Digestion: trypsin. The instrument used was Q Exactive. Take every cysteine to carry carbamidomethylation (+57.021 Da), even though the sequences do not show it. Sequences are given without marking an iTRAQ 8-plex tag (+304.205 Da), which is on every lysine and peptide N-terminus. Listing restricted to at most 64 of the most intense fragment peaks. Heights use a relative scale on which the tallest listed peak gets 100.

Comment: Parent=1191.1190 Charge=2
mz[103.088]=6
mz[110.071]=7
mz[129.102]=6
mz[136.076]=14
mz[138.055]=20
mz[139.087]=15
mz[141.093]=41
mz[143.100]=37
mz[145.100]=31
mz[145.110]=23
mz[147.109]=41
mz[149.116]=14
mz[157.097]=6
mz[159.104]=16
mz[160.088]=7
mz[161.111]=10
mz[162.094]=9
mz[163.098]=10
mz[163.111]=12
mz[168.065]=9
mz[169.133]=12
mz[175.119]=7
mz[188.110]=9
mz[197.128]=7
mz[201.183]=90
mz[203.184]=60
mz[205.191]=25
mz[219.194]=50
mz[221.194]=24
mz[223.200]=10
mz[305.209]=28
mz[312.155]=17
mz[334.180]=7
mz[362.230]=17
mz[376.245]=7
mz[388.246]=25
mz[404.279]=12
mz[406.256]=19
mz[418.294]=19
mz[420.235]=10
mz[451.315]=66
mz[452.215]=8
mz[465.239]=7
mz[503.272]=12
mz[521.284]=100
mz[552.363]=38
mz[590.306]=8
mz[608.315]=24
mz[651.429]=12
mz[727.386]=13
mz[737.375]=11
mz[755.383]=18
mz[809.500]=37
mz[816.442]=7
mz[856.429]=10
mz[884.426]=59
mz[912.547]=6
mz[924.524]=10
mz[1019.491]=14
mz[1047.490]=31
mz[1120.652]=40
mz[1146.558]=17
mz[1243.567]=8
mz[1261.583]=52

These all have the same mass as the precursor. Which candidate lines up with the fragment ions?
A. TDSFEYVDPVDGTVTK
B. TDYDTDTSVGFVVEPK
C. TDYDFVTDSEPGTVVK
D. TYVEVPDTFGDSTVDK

Answer A: TDSFEYVDPVDGTVTK.

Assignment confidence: secure, 99%
Fragment ions:
451.315: y1
552.363: y2
651.429: y3
809.500: y5
924.524: y6
1120.652: y8
406.256: b1
521.284: b2
608.315: b3
755.383: b4
884.426: b5
1047.490: b6
1146.558: b7
1261.583: b8
503.272: b2-H2O
590.306: b3-H2O
737.375: b4-H2O
1243.567: b8-H2O
727.386: a4
856.429: a5
1019.491: a6
169.133: PV-CO internal
197.128: PV internal
312.155: VDP internal
136.076: Imm-Y
305.209: cleaved tag